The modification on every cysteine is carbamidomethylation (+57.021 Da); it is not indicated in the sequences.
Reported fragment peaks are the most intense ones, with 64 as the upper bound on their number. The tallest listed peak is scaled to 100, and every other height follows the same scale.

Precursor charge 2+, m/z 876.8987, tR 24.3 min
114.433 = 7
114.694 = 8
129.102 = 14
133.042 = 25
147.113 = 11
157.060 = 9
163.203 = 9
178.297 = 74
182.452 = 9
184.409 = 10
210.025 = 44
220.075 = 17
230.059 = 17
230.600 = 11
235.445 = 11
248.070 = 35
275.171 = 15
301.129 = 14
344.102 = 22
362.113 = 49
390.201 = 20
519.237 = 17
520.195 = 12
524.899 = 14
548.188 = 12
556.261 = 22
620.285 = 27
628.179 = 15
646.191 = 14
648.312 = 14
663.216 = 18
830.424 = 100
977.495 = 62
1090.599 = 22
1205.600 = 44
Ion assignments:
147.113 → y1
275.171 → y2
390.201 → y3
519.237 → y4
620.285 → y5
830.424 → y7
977.495 → y8
1090.599 → y9
1205.600 → y10
248.070 → b2
362.113 → b3
548.188 → b4
663.216 → b5
129.102 → y1-H2O
230.059 → b2-H2O
344.102 → b3-H2O
646.191 → b5-NH3
133.042 → a1
220.075 → a2
520.195 → a4
301.129 → int NW
556.261 → int PLTED
Likeliest peptide: CSNWDIFPLTEDQK 0.99
Theoretical neutral mass: 1751.7825 Da
Precursor mass error: +0.2 ppm
Precursor neutral mass: 1751.783 Da
Order taken from the database: C1-S2, P8-L9

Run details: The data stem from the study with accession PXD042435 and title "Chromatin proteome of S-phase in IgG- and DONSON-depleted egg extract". In terms of species, the sample is from Xenopus laevis. The sample: material: egg extract replicating chromatin; fraction: band 04. The proteins were cleaved with trypsin. Data were collected on Orbitrap Fusion Lumos.